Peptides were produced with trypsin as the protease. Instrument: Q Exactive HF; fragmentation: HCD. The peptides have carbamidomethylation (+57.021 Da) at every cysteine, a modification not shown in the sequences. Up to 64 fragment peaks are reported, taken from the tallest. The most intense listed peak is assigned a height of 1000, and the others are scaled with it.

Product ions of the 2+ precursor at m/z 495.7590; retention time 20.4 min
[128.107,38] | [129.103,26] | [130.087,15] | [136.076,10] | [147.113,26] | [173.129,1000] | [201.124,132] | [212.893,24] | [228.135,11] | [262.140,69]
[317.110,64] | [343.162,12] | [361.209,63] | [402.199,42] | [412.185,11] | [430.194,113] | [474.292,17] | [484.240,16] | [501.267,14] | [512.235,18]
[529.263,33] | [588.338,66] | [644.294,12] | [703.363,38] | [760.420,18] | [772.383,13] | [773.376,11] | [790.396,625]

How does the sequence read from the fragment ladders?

Precursor neutral mass is 989.503 Da (m/z 495.7590, charge state 2+).

y series, read from the C-terminus, starting from water plus a proton (19.018):
y1 147.113: +128.095 = K
y2 262.140: +115.027 = D
y3 361.209: +99.069 = V
y4 474.292: +113.083 = L/I
y5 588.338: +114.046 = N
y6 703.363: +115.025 = D
y7 790.396: +87.033 = S
Going from the last y ion to the whole peptide (MH+): 200.11 = a gap that fits L/I + S, or T + V (order open)

Putting the steps together: <200.11>SDNLVDK. This is not a full sequence. L = Leu or Ile.

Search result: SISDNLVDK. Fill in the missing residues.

SI weighs 200.116, for the gap of 200.11.
The peptide's calculated mass is 989.503 Da.

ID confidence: very strong, 99%
Fragment ions:
a2	173.129
y7	790.396
b2	201.124
internal-ISDN	430.194
y2	262.140
y5	588.338
internal-SDN	317.110
y3	361.209
y6	703.363
y1	147.113
y1-18	129.103
y4	474.292
y1-17	130.087
y7-18	772.383
internal-DNL	343.162
y7-17	773.376
internal-NL	228.135